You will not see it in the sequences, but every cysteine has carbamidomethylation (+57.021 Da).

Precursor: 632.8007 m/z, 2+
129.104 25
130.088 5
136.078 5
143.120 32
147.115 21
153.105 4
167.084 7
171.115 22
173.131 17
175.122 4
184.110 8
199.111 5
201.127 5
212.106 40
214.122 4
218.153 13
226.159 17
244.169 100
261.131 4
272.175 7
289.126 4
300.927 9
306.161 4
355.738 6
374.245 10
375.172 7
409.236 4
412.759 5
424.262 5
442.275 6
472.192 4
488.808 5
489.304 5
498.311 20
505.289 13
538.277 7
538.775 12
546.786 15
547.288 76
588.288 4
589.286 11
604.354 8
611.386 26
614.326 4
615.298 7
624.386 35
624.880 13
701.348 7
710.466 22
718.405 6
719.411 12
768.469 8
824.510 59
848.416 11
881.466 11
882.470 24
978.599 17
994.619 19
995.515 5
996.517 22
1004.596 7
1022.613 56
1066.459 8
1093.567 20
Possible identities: {"[+27.9949]-M[+15.9949]IQFYEHPR": "25%", "anything else": "75%"}
Assigned peaks:
136.078 Y immonium
175.122 y1
261.131 a2
272.175 y2
289.126 b2
409.236 y3
538.277 y4
701.348 y5
848.416 y6

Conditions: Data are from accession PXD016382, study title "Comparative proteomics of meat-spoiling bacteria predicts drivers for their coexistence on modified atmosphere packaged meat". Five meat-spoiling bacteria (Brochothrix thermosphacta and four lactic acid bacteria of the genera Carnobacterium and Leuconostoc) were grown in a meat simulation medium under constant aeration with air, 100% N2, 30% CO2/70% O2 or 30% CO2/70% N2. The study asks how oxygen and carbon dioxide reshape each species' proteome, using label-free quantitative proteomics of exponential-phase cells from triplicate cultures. Experimental condition: material: bacterial cells; medium: meat simulation medium; time: exponential growth phase. Protease: trypsin. Acquisition details: instrument Q Exactive HF-X, fragmentation HCD.